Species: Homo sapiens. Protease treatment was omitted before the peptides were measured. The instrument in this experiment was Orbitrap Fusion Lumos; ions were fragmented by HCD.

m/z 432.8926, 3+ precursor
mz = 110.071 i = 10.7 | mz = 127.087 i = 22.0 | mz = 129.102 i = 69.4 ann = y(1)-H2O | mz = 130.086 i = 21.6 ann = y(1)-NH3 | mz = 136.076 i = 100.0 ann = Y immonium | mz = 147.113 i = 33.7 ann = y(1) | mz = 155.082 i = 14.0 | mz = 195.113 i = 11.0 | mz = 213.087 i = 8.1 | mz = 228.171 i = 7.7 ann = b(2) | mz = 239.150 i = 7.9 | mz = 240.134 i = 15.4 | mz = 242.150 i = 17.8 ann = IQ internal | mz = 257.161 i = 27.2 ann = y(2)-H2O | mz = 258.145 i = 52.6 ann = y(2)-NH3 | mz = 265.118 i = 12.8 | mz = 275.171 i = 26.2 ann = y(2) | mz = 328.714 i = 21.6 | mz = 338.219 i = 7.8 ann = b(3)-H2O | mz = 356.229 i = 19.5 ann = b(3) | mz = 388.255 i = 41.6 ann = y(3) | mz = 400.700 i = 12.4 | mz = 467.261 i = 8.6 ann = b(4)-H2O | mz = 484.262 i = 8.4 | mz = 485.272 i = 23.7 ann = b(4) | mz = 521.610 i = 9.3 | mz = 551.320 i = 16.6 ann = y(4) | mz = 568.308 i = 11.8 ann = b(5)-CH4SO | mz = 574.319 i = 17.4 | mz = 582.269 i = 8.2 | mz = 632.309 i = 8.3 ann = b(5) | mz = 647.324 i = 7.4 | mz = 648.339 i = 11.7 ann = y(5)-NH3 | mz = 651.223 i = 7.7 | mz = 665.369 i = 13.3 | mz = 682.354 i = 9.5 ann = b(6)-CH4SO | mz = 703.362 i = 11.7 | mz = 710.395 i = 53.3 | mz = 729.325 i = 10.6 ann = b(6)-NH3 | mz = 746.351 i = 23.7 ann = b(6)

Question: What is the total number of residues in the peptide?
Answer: Residues: 10.

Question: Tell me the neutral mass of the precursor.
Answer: The value is 1295.656 Da, the product of (m/z − 1.00728) and 3.

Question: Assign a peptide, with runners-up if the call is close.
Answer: KVQEM(ox)NYIQK (0.99)

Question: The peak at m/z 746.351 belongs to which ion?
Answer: The peak at m/z 746.351 is assigned to b(6), which represents the first 6 residues (KVQEMN), charge 1+.

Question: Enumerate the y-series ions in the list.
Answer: y1, y2, y3 and y4.

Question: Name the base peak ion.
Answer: The identity of the m/z 136.076 peak is Y immonium: the immonium ion of tyrosine.